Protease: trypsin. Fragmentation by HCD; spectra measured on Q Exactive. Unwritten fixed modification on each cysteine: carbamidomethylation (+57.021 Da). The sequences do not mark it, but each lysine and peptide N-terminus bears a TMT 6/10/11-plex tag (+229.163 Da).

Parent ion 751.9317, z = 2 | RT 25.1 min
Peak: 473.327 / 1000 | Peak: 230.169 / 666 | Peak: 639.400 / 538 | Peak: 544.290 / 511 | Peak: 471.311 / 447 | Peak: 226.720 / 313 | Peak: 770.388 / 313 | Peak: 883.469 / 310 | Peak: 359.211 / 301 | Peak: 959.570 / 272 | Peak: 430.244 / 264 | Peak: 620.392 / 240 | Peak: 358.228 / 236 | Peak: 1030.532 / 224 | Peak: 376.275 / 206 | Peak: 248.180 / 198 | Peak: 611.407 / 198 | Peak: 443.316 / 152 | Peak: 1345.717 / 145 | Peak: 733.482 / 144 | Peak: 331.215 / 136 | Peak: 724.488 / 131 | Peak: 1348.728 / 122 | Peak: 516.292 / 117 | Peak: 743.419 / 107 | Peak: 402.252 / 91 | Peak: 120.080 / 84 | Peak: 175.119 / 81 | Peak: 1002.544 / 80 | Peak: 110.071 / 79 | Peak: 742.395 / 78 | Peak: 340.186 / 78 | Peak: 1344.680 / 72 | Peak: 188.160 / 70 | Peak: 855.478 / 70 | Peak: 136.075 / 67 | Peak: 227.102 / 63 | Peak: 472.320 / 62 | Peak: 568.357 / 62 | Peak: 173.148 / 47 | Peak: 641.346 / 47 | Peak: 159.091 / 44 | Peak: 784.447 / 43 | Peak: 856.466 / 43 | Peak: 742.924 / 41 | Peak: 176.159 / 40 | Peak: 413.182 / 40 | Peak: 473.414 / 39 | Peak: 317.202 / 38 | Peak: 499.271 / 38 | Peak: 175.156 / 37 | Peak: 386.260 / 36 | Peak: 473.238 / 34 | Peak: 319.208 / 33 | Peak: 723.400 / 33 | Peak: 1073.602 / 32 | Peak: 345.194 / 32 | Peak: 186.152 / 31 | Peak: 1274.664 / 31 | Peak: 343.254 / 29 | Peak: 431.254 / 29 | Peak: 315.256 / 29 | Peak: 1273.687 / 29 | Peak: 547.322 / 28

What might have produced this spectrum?
- EANPELFPK | very high, 99%

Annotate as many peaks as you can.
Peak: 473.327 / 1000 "y2" | Peak: 230.169 / 666 "cleaved tag" | Peak: 639.400 / 538 "unknown" | Peak: 544.290 / 511 "b3" | Peak: 471.311 / 447 "unknown" | Peak: 226.720 / 313 "unknown" | Peak: 770.388 / 313 "b5" | Peak: 883.469 / 310 "b6" | Peak: 359.211 / 301 "b1" | Peak: 959.570 / 272 "y6" | Peak: 430.244 / 264 "b2" | Peak: 620.392 / 240 "y3" | Peak: 358.228 / 236 "unknown" | Peak: 1030.532 / 224 "b7" | Peak: 376.275 / 206 "y1" | Peak: 248.180 / 198 "unknown" | Peak: 611.407 / 198 "unknown" | Peak: 443.316 / 152 "unknown" | Peak: 1345.717 / 145 "unknown" | Peak: 733.482 / 144 "y4" | Peak: 331.215 / 136 "a1" | Peak: 724.488 / 131 "unknown" | Peak: 1348.728 / 122 "unknown" | Peak: 516.292 / 117 "a3" | Peak: 743.419 / 107 "parent-NH3++" | Peak: 402.252 / 91 "a2" | Peak: 120.080 / 84 "Imm-F" | Peak: 175.119 / 81 "unknown" | Peak: 1002.544 / 80 "a7" | Peak: 110.071 / 79 "unknown" | Peak: 742.395 / 78 "a5" | Peak: 340.186 / 78 "int. PEL" | Peak: 1344.680 / 72 "unknown" | Peak: 188.160 / 70 "unknown" | Peak: 855.478 / 70 "a6" | Peak: 136.075 / 67 "unknown" | Peak: 227.102 / 63 "int. PE" | Peak: 472.320 / 62 "unknown" | Peak: 568.357 / 62 "unknown" | Peak: 173.148 / 47 "unknown" | Peak: 641.346 / 47 "b4" | Peak: 159.091 / 44 "unknown" | Peak: 784.447 / 43 "unknown" | Peak: 856.466 / 43 "a6 13C" | Peak: 742.924 / 41 "parent-H2O++" | Peak: 176.159 / 40 "unknown" | Peak: 413.182 / 40 "unknown" | Peak: 473.414 / 39 "unknown" | Peak: 317.202 / 38 "unknown" | Peak: 499.271 / 38 "unknown" | Peak: 175.156 / 37 "unknown" | Peak: 386.260 / 36 "unknown" | Peak: 473.238 / 34 "unknown" | Peak: 319.208 / 33 "unknown" | Peak: 723.400 / 33 "unknown" | Peak: 1073.602 / 32 "y7" | Peak: 345.194 / 32 "unknown" | Peak: 186.152 / 31 "unknown" | Peak: 1274.664 / 31 "unknown" | Peak: 343.254 / 29 "unknown" | Peak: 431.254 / 29 "b2 13C" | Peak: 315.256 / 29 "unknown" | Peak: 1273.687 / 29 "unknown" | Peak: 547.322 / 28 "unknown"

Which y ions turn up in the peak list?
y1, y2, y3, y4, y6 and y7.

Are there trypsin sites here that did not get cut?
None present.

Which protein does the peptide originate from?
CCHC-type domain-containing protein (At5g52380, A0A178UL73), residues 15 to 23; the same sequence is also encoded elsewhere (other genes: 1).